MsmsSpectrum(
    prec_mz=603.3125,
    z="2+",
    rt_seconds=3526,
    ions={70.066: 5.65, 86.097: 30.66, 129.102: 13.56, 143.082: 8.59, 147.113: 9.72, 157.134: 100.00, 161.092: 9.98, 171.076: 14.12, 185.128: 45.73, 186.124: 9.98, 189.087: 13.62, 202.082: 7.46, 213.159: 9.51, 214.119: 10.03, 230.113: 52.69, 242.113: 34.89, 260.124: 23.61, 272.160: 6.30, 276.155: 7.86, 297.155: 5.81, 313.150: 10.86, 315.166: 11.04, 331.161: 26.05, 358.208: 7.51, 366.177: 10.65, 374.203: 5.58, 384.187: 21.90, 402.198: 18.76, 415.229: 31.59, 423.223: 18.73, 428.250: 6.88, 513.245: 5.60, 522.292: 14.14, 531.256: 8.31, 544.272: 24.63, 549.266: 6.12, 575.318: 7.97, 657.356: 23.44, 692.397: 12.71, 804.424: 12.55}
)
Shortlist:
1) STAAAFLEGKPN (confidence 99%)
PTMs: none; Intensity explained: 62%; Backbone bonds with an ion: 9 of 11; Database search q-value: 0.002; Taxon: Cryptococcus neoformans
Identified fragments: 70.066 (Imm-P), 86.097 (Imm-L/I), 143.082 (AA internal), 161.092 (a2), 171.076 (b2-H2O), 186.124 (GK internal), 189.087 (b2), 214.119 (AAA internal), 230.113 (y2), 242.113 (b3-H2O), 260.124 (b3), 297.155 (EGK-H2O internal), 313.150 (b4-H2O), 315.166 (EGK internal), 331.161 (b4), 358.208 (y3), 374.203 (a5), 384.187 (b5-H2O), 402.198 (b5), 415.229 (y4), 428.250 (LEGK internal), 531.256 (b6-H2O), 544.272 (y5), 549.266 (b6), 657.356 (y6), 804.424 (y7)

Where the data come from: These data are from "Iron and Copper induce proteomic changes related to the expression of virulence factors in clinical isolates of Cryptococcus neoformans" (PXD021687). This one is from Cryptococcus neoformans VNI. Recorded for this sample: strain: clinical isolate 2807 (VNI); material: cytoplasmic protein extract of yeast cells; medium: minimal medium. The proteins underwent trypsin digestion. The experiment used Q Exactive HF as its mass spectrometer.